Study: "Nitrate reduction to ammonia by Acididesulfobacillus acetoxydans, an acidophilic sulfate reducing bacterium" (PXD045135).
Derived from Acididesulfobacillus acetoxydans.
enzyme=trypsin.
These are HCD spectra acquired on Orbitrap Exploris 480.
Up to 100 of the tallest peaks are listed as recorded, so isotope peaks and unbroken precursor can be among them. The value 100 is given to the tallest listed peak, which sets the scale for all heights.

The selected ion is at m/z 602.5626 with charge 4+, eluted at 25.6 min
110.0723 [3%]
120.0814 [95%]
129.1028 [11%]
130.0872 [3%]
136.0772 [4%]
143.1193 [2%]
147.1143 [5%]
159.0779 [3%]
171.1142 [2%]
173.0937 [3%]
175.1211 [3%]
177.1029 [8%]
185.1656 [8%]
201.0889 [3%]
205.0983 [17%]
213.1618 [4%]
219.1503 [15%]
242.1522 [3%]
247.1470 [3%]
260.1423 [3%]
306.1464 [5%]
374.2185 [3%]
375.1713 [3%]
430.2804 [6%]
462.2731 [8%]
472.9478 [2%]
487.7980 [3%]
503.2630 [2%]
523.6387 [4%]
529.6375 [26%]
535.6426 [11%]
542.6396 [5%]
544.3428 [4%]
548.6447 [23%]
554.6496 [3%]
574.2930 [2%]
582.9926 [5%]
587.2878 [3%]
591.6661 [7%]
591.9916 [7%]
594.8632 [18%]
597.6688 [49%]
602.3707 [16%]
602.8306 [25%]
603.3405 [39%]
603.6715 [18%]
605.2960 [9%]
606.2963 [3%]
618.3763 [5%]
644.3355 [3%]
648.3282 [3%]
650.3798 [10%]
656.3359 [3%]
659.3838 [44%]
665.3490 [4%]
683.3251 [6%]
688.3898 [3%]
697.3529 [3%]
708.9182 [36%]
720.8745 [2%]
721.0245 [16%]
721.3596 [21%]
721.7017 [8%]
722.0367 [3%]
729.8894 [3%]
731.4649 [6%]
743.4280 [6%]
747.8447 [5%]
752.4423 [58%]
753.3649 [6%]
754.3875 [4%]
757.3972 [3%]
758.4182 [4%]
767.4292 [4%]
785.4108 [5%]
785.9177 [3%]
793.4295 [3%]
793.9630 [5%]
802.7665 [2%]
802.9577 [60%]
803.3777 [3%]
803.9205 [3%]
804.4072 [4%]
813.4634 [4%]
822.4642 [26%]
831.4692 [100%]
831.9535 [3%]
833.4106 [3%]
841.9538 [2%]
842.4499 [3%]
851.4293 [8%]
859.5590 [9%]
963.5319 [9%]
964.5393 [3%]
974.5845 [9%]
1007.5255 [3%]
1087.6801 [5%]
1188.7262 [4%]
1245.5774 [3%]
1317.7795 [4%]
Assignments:
m/z 147.1143: y1 +K
m/z 605.2960: y5
m/z 851.4293: y7 +VF
m/z 1007.5255: y9 +GV
m/z 574.2930: y21 4+
m/z 213.1618: b2 +IV
m/z 665.3490: b12 2+
m/z 129.1028: y1-H2O
m/z 130.0872: y1-NH3
m/z 587.2878: y5-H2O
m/z 656.3359: b12-H2O 2+
m/z 185.1656: a2
m/z 120.0814: Imm-F
m/z 606.2963: y5 isotope
Candidates, best first:
  IVDTTLRDGEQTAGVVFSNQEK (90%)
Modifications: none
Error: +7.7 ppm
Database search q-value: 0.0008
Species: Acididesulfobacillus acetoxydans
Order taken from the database: D3-T12, G14-V15, V16-F17, S18-E21